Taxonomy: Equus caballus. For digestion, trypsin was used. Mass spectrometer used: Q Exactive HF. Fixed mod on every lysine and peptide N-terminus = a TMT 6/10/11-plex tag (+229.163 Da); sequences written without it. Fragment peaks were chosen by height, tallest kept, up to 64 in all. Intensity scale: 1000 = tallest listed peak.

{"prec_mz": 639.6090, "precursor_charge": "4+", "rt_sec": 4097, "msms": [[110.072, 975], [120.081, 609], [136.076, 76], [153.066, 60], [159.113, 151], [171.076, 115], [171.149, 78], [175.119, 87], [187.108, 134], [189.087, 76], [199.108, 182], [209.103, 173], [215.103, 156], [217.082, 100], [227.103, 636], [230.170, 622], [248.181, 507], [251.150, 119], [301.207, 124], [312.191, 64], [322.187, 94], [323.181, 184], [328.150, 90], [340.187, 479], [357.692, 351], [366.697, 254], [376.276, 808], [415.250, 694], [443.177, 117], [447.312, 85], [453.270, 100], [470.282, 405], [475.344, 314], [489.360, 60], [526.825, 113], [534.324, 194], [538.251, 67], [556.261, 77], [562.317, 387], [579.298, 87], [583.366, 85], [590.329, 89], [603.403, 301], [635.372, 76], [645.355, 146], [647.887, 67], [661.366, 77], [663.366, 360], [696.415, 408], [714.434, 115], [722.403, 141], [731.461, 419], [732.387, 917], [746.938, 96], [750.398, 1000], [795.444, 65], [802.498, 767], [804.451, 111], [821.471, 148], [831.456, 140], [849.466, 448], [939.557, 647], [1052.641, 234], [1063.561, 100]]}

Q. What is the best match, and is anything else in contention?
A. ANFTSVVDTPEIIHAQQVK [very high]

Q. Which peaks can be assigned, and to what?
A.
b5	750.398
imm H	110.072
b5-18	732.387
y1	376.276
y5	802.498
b2	415.250
y6	939.557
PE internal	227.103
cleaved tag	230.170
imm F	120.081
PEI internal	340.187
b6	849.466
y4	731.461
y10^2+	696.415
y6^2+	470.282
b3	562.317
b4	663.366
y2	475.344
y3	603.403
y7	1052.641
a3	534.324
TP internal	199.108
HA internal	209.103
VD internal	215.103
SV-28 internal	159.113
a6	821.471
b4-18	645.355
a5	722.403
b6-18	831.456
SV internal	187.108
b1	301.207
IH internal	251.150
DTPE internal	443.177
y4-17	714.434
TS-18 internal	171.076
y7^2+	526.825
y12^2+	804.451
b8	1063.561
PEII internal	453.270
DT internal	217.082
y11^2+	746.938
IHA internal	322.187
TPE internal	328.150
PEIIH internal	590.329
y8^2+	583.366
PEIIHA internal	661.366
TS internal	189.087
a4	635.372
y9^2+	647.887
y12-18^2+	795.444

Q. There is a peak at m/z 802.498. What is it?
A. For m/z 802.498, the assignment is y5: the last 5 residues (AQQVK), charge 1+.